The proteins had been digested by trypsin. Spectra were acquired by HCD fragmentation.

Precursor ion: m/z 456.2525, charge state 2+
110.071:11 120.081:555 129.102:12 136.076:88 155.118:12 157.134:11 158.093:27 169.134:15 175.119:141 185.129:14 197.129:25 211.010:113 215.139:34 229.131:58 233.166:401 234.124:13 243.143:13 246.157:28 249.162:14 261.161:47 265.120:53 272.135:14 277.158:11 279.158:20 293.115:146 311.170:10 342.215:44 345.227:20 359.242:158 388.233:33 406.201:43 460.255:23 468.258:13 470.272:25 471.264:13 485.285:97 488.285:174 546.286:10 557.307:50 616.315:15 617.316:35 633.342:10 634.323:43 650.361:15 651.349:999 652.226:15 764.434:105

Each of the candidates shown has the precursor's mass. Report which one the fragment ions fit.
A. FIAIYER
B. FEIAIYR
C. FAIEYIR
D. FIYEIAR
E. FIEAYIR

Option D: FIYEIAR. Matched b and y ions by option: 4 for A, 2 for B, 2 for C, 7 for D and 4 for E.

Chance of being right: 99%
Assignments:
y5: 651.35
imm(F): 120.08
a2: 233.17
y4: 488.29
y3: 359.24
int(YE): 293.12
y1: 175.12
y6: 764.43
imm(Y): 136.08
y2-NH3: 229.13
int(YE-CO): 265.12
b2: 261.16
y3-NH3: 342.22
int(IYE): 406.20
y5-NH3: 634.32
y2: 246.16
y1-NH3: 158.09
y4-H2O: 470.27
int(IA): 185.13
int(IY-CO): 249.16
int(IA-CO): 157.13
int(IY): 277.16
y5-H2O: 633.34